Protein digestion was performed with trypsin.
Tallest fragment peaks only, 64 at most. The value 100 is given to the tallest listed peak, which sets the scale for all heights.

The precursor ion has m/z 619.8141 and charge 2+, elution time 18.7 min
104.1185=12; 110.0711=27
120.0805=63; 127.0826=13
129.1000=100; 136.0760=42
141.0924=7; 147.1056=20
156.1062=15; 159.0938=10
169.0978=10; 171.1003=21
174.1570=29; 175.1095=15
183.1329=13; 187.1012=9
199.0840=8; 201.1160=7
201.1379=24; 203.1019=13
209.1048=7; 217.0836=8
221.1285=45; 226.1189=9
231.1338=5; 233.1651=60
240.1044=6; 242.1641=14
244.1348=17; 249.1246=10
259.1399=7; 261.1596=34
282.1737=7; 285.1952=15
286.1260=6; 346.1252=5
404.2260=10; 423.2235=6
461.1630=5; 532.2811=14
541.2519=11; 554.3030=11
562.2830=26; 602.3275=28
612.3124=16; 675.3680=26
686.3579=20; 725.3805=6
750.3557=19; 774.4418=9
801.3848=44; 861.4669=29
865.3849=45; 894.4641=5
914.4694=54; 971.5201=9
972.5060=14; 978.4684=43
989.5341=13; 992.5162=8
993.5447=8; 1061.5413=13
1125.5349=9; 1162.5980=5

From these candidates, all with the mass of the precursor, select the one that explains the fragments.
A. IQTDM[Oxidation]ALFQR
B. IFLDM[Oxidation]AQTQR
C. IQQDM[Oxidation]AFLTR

Choice B, IFLDM[Oxidation]AQTQR.

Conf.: near certain
Peaks accounted for: imm F (120.0805) | a(2) (233.1651) | b(2) (261.1596) | y(3) (404.2260) | y(4) (532.2811) | y(6)-CH4SO (686.3579) | y(6) (750.3557) | y(7)-CH4SO (801.3848) | y(7) (865.3849) | y(8)-CH4SO (914.4694) | y(8) (978.4684) | y(9)-CH4SO (1061.5413) | y(9) (1125.5349)